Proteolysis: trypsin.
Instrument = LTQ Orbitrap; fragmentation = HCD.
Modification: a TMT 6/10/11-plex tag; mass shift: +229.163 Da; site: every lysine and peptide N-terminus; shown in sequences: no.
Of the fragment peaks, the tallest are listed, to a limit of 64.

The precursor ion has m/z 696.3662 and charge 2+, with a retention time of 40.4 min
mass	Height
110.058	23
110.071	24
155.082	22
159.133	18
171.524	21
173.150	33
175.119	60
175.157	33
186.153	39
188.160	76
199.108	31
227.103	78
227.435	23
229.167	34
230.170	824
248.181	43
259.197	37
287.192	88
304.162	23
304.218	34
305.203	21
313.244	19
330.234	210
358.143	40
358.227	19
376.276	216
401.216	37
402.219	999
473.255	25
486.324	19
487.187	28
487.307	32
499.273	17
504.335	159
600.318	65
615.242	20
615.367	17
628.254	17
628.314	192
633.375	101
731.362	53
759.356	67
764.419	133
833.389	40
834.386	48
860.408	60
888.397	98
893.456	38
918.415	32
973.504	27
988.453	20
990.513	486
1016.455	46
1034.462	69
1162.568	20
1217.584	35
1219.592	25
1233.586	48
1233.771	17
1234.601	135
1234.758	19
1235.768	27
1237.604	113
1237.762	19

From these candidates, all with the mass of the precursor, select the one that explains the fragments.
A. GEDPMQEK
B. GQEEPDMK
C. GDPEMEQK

Option C: GDPEMEQK. b and y ions that find a matching peak: 7 for A, 3 for B and 13 for C.

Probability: 99%
Fragment assignments: y1 (376.276); y2 (504.335); y3 (633.375); y4 (764.419); y5 (893.456); y6 (990.513); b1 (287.192); b2 (402.219); b3 (499.273); b4 (628.314); b5 (759.356); b6 (888.397); b7 (1016.455); y2-H2O (486.324); y2-NH3 (487.307); y3-H2O (615.367); a1 (259.197); a4 (600.318); a5 (731.362); a6 (860.408); internal-PE-CO (199.108); internal-PE (227.103); internal-PEM (358.143); internal-PEME (487.187); internal-PEMEQ (615.242); cleaved tag (230.170)